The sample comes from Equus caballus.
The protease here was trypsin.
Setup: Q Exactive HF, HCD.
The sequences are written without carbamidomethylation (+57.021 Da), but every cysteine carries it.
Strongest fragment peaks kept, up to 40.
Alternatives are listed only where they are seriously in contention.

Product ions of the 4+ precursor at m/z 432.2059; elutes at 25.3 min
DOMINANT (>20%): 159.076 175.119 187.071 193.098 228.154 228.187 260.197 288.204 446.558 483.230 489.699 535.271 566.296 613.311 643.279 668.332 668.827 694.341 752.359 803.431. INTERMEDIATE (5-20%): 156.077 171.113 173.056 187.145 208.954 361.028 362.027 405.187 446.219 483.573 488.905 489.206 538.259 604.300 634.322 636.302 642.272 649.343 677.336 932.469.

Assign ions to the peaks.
{"a2+": 159.076, "b2+": 187.071, "y2+": 260.197, "y8++": 535.271, "y10-H2O++": 604.300, "y10++": 613.311, "y11-H2O++": 668.332, "y11-NH3++": 668.827, "y11++": 677.336, "y6+": 803.431, "y7+": 932.469}

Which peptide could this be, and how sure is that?
ADGEQGVHEFCHVLK (near certain)

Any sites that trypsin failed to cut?
There are none.